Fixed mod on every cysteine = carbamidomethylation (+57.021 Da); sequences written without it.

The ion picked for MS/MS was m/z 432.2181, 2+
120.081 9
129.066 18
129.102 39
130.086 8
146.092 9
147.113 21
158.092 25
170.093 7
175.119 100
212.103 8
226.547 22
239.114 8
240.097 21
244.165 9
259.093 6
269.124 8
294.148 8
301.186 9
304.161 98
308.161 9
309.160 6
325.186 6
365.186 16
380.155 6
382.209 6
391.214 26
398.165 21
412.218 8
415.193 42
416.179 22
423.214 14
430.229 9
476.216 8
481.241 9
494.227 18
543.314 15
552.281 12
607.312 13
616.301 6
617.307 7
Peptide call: QQIEAM[Oxidation]K
How sure: 0.99
Theoretical neutral mass: 862.4219 Da
Mass error: -0.2 ppm
Explained intensity: 46%
Bond coverage: 5 of 6
Protein match: Pyruvate synthase subunit PorA (Ferpe_1201, H9UCP6)
Location: 224-230
Protein's organism: Fervidobacterium pennivorans
Identified fragments: 129.102 (y1-H2O+), 130.086 (y1-NH3+), 147.113 (y1+), 239.114 (b2-H2O+), 240.097 (b2-NH3+), 294.148 (y2+), 301.186 (y3-CH4SO+), 304.161 (y5++), 365.186 (y3+), 423.214 (p-H2O++), 430.229 (y4-CH4SO+), 476.216 (y4-H2O+), 481.241 (b4-H2O+), 494.227 (y4+), 543.314 (y5-CH4SO+), 552.281 (b5-H2O+), 607.312 (y5+)

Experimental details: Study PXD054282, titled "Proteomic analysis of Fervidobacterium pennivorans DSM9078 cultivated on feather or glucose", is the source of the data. The biological material was derived from Fervidobacterium pennivorans DSM 9078. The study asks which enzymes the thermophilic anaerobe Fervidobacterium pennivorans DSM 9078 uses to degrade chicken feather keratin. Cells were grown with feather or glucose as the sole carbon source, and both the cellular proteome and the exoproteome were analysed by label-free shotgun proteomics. The sample: strain: DSM 9078; genome: CP003260. Cleaved with trypsin. Mass spectrometer: Orbitrap Exploris 480.